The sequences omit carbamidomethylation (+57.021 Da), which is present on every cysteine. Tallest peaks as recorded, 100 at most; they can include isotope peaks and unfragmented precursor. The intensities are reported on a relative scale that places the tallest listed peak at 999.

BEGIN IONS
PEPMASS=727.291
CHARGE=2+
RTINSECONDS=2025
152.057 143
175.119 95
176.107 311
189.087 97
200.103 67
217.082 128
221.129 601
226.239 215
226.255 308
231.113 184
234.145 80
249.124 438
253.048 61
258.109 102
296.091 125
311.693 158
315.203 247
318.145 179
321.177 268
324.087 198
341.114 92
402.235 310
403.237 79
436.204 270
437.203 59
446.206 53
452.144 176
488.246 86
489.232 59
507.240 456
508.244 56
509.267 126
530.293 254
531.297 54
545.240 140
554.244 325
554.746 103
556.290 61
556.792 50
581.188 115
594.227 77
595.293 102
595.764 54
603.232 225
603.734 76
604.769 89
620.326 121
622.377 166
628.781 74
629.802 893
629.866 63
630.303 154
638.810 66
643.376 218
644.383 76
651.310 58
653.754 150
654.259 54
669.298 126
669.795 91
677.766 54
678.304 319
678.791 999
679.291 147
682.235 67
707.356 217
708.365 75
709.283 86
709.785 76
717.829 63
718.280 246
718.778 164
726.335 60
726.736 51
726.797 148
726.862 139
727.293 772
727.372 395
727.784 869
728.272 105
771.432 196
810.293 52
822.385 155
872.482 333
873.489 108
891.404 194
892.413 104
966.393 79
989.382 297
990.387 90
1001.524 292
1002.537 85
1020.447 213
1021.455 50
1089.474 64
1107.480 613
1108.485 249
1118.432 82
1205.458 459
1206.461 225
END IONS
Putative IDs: {"FTSES(+79.97)DSIADSSK": 0.99}
Modified residues: phosphorylation on S5
Matched intensity: 46%
Backbone bonds with an ion: 11 of 12
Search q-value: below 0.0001
Residues whose order the peaks leave open: S12-K13
Peak annotations:
* 189.087 = internal TS
* 217.082 = internal SE
* 221.129 = a2
* 231.113 = b2-H2O
* 234.145 = y2
* 249.124 = b2
* 318.145 = b3-H2O
* 321.177 = y3
* 436.204 = y4
* 437.203 = y4 isotope
* 446.206 = y9-H3PO4 2+
* 489.232 = y5-H2O
* 507.240 = y5
* 508.244 = y5 isotope
* 554.244 = y11-H3PO4 2+
* 554.746 = y11-H3PO4 2+ isotope
* 594.227 = y11-H2O 2+
* 603.232 = y11 2+
* 603.734 = y11 2+ isotope
* 604.769 = y12-H3PO4 2+
* 620.326 = y6
* 653.754 = y12 2+
* 654.259 = y12 2+ isotope
* 678.304 = p-H3PO4 2+
* 707.356 = y7
* 708.365 = y7 isotope
* 718.280 = p-H2O 2+
* 718.778 = p-H2O 2+ isotope
* 727.293 = p 2+
* 822.385 = y8
* 891.404 = y9-H3PO4
* 892.413 = y9-H3PO4 isotope
* 989.382 = y9
* 990.387 = y9 isotope
* 1020.447 = y10-H3PO4
* 1021.455 = y10-H3PO4 isotope
* 1107.480 = y11-H3PO4
* 1108.485 = y11-H3PO4 isotope
* 1118.432 = y10
* 1205.458 = y11
* 1206.461 = y11 isotope

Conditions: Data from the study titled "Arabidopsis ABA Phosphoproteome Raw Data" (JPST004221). Sample species: Arabidopsis thaliana. Sample details: strain: Col-0; genotype: wild type; material: shoot; treatment: abscisic acid (ABA); dose: 50 µM; time: 90 min; extract: phosphopeptide enrichment (HAMMOC). Proteolysis was carried out with trypsin. Run on Q Exactive, fragmented with HCD.